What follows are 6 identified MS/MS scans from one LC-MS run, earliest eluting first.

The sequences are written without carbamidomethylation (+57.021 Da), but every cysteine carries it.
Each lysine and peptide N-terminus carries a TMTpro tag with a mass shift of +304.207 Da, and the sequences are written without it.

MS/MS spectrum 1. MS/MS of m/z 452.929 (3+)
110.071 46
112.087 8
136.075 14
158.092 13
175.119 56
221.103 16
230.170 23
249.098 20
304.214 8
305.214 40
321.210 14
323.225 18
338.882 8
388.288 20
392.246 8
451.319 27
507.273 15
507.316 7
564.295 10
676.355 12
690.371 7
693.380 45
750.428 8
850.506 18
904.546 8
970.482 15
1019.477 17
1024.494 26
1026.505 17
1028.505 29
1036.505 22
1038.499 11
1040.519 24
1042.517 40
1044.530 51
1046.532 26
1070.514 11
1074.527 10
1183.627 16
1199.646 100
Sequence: SDGEGKR
Estimated probability: 0.90
Mods: only the fixed ones
Backbone bonds with an ion: 5 of 6
Annotated peaks: 175.119: y1; 304.214: y2 2+; 850.506: y5; 392.246: b1; 507.273: b2; 564.295: b3; 158.092: y1-NH3; 112.087: imm(R-NH3); 305.214: intact tag

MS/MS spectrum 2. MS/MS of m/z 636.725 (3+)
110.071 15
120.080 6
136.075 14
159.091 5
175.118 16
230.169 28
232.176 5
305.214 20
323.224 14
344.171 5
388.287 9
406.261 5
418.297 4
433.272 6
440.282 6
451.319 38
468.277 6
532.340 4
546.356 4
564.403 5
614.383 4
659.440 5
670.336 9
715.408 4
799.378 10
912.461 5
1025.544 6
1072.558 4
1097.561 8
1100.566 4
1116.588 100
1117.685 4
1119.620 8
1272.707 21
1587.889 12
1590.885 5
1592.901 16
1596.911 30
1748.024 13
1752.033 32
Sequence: YSDELLKK
Estimated probability: 0.99
Mods: only the fixed ones
Backbone bonds with an ion: 6 of 7
Taxon: Mus musculus
Annotated peaks: 451.319: y1; 468.277: b1; 670.336: b3; 799.378: b4; 912.461: b5; 1025.544: b6; 440.282: a1; 136.075: imm(Y); 305.214: intact tag

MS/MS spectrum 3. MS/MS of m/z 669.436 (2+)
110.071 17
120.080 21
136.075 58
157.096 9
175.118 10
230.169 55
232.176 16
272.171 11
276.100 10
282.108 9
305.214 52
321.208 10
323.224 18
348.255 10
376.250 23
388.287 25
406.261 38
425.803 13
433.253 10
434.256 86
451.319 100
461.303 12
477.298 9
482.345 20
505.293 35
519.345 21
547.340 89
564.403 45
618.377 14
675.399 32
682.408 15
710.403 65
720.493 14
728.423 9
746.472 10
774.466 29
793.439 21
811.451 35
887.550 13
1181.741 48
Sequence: AELGVLK
Estimated probability: 0.99
Mods: only the fixed ones
Backbone bonds with an ion: 6 of 6
Annotated peaks: 451.319: y1; 564.403: y2; 720.493: y4; 376.250: b1; 505.293: b2; 618.377: b3; 675.399: b4; 774.466: b5; 887.550: b6; 348.255: a1; 477.298: a2; 746.472: a5; 305.214: intact tag

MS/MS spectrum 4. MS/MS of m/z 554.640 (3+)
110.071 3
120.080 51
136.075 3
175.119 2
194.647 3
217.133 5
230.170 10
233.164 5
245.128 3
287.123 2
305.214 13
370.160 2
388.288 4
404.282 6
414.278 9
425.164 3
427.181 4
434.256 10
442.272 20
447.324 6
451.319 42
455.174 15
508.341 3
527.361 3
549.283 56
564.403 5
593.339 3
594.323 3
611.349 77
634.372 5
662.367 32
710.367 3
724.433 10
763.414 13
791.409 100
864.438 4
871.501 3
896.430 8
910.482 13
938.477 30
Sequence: EDIEFICK
Estimated probability: 0.99
Mods: only the fixed ones
Backbone bonds with an ion: 7 of 7
Taxon: Mus musculus
Annotated peaks: 451.319: y1; 611.349: y2; 724.433: y3; 871.501: y4; 434.256: b1; 549.283: b2; 662.367: b3; 791.409: b4; 938.477: b5; 593.339: y2-H2O; 594.323: y2-NH3; 634.372: a3; 763.414: a4; 910.482: a5; 120.080: imm(F); 305.214: intact tag

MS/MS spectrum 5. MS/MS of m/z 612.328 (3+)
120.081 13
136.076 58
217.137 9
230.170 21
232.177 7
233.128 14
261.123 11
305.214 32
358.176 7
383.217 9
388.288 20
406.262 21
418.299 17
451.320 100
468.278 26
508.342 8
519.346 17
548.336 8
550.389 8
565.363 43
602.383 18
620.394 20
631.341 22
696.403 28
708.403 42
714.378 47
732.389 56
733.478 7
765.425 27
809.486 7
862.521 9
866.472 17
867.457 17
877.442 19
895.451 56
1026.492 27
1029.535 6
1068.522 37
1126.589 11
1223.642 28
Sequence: YYTYMIMNK
Estimated probability: 0.99
Mods: only the fixed ones
Backbone bonds with an ion: 8 of 8
Taxon: Bos taurus
Annotated peaks: 451.320: y1; 565.363: y2; 696.403: y3; 809.486: y4; 468.278: b1; 631.341: b2; 732.389: b3; 895.451: b4; 1026.492: b5; 548.336: y2-NH3; 714.378: b3-H2O; 877.442: b4-H2O; 867.457: a4; 136.076: imm(Y); 305.214: intact tag

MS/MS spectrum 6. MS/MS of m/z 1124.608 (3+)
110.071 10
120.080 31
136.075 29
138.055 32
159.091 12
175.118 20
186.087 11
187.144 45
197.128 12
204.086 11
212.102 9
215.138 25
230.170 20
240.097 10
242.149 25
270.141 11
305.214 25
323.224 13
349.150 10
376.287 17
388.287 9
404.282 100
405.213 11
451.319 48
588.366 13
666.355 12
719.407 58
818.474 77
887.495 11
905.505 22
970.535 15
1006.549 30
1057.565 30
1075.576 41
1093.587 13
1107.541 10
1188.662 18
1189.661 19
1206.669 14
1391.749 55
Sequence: VPSMVSTSLNAEALQYLQGYLQAASVTLL
Estimated probability: 0.90
Mods: only the fixed ones
Backbone bonds with an ion: 9 of 28
Taxon: Mus musculus
Annotated peaks: 404.282: b1; 588.366: b3; 719.407: b4; 818.474: b5; 905.505: b6; 1006.549: b7; 1093.587: b8; 1206.669: b9; 1391.749: b11; 887.495: b6-H2O; 1075.576: b8-H2O; 1188.662: b9-H2O; 376.287: a1; 186.087: internal NA; 187.144: internal TL-CO; 197.128: internal TL-H2O; 215.138: internal TL; 242.149: internal LQ; 349.150: internal QGY; 405.213: internal LQY; 136.075: imm(Y); 305.214: intact tag; 1189.661: b9-H2O iso1

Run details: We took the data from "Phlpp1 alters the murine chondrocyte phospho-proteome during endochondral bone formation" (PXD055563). The sample analysed here came from Mus musculus. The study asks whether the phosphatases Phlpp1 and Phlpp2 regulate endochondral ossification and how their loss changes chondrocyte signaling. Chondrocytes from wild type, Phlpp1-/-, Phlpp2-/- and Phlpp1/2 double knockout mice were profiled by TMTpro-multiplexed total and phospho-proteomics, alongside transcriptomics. Experimental condition: material: chondrocytes; extract: total protein (unenriched); fraction: 10. Digestion enzyme: trypsin. The instrument was Orbitrap Fusion Lumos.